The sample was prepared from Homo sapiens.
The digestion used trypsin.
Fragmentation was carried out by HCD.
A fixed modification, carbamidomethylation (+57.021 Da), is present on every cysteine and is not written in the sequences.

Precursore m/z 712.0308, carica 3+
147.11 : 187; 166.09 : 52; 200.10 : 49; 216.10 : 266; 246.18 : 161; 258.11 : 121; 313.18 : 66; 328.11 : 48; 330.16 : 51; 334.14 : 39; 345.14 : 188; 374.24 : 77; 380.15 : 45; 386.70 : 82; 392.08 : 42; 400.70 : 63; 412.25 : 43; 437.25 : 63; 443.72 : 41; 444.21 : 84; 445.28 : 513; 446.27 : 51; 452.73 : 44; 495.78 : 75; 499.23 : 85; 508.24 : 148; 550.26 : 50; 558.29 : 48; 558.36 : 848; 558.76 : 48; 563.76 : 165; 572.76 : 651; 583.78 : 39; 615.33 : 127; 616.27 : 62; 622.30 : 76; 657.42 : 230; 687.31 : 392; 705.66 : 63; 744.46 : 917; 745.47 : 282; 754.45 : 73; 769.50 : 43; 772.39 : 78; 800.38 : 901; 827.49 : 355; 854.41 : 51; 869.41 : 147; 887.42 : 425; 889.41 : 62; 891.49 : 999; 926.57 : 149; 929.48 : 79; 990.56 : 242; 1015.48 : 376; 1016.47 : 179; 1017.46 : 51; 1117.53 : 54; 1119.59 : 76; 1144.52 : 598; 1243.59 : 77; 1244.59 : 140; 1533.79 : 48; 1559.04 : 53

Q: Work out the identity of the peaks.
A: 891.49 is y_8, 744.46 is y_7, 800.38 is b_7, 558.36 is y_5, 572.76 is b_10 2+, 1144.52 is b_10, 445.28 is y_4, 887.42 is b_8, 687.31 is b_6, 1015.48 is b_9, 827.49 is y_8-CH4SO, 216.10 is b_2, 990.56 is y_9, 657.42 is y_6, 345.14 is SQE internal, 147.11 is y_1, 563.76 is b_10-H2O 2+, 246.18 is y_2, 926.57 is y_9-CH4SO, 508.24 is b_9 2+, 869.41 is b_8-H2O, 615.33 is y_11-H2O 2+, 258.11 is QE internal, 499.23 is b_9-H2O 2+, 444.21 is b_8 2+, 772.39 is a_7, 374.24 is y_3, 1243.59 is b_11, 1119.59 is y_10, 622.30 is b_11 2+, 495.78 is y_9 2+, 313.18 is IAQ internal, 400.70 is b_7 2+, 437.25 is y_8-H2O 2+, 616.27 is b_5, 200.10 is AQ internal, 412.25 is VIAQ internal, 334.14 is VM(+15.99)S internal

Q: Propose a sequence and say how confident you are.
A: SQDREALSQEVM(+15.99)SVIAQVK
Assignment confidence: very high

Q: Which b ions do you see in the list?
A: b2, b5, b6, b7, b8, b9, b10 and b11.

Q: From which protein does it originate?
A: Alpha-protein kinase 1 (ALPK1, Q96QP1), residues 398 to 416.